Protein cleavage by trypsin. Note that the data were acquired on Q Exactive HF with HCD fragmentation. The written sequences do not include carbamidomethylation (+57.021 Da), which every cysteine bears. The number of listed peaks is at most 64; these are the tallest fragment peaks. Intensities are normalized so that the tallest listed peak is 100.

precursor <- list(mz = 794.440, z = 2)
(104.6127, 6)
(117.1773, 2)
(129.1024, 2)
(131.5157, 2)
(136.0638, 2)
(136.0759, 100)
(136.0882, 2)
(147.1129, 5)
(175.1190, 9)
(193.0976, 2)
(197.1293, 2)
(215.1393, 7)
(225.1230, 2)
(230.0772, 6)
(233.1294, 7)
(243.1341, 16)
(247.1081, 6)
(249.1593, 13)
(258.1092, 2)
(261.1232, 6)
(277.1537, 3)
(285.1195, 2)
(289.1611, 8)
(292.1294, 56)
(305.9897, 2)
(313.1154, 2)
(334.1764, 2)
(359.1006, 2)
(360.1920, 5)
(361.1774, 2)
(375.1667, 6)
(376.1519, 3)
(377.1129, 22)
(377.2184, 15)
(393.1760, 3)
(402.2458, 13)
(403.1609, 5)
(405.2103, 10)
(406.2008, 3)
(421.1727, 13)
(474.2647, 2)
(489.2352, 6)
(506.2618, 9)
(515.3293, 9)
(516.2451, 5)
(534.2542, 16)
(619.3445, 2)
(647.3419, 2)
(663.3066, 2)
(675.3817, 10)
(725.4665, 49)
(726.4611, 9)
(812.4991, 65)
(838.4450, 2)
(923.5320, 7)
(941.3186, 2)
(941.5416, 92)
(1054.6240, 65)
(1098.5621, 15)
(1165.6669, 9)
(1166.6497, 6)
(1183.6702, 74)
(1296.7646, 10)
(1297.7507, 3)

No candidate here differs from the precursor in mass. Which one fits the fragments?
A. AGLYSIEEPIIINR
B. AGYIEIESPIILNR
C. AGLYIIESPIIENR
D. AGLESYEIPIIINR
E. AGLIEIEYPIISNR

The answer is B, AGYIEIESPIILNR. For the b and y ions, the match counts are 7 for A, 13 for B, 4 for C, 5 for D and 2 for E.

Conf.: very high, 99%
Annotated peaks:
  136.0759 Y immonium
  175.1190 y1
  215.1393 int IE-CO
  225.1230 int IE-H2O
  243.1341 int IE
  249.1593 int YI-CO
  277.1537 int YI
  289.1611 y2
  292.1294 b3
  334.1764 int GYI
  377.2184 a4
  402.2458 y3
  405.2103 b4
  506.2618 a5
  515.3293 y4
  516.2451 b5-H2O
  534.2542 b5
  619.3445 a6
  647.3419 b6
  725.4665 y6
  812.4991 y7
  923.5320 y8-H2O
  941.5416 y8
  1054.6240 y9
  1165.6669 y10-H2O
  1166.6497 y10-NH3
  1183.6702 y10